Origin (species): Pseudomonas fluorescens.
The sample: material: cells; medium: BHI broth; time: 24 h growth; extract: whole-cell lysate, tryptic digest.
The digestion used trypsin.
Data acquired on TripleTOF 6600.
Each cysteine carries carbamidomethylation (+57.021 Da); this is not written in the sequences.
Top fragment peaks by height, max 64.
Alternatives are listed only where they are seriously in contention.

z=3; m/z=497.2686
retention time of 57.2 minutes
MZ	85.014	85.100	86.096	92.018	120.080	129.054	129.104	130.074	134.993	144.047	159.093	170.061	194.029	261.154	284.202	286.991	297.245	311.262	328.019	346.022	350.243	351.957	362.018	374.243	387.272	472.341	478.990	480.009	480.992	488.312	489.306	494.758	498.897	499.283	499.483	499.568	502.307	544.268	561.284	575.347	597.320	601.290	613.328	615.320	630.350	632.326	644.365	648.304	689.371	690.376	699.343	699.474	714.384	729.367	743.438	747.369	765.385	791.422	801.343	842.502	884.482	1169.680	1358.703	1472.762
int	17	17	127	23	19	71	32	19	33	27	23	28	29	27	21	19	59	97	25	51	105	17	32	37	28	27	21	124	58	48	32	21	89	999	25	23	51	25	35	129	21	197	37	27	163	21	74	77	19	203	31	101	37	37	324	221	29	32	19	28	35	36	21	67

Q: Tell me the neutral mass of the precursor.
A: It is 1488.784 Da, since (m/z − 1.00728) × 3 gives that value.

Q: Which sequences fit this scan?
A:
#1 M[+15.9949]KGDISVIQQLNK (very likely, 90%)

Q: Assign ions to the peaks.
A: 261.154 [y2]; 374.243 [y3]; 502.307 [y4]; 630.350 [y5]; 743.438 [y6]; 842.502 [y7]; 648.304 [b6]; 747.369 [b7]; 494.758 [b9++]; 615.320 [b11++]; 613.328 [y5-NH3]; 729.367 [b7-H2O]; 86.096 [imm L/I]

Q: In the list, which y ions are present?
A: y2, y3, y4, y5, y6 and y7.

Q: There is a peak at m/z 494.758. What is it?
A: Identity of m/z 494.758: b9++ - the first 9 residues (MKGDISVIQ), charge 2+.

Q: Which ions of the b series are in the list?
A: b6, b7, b9 and b11.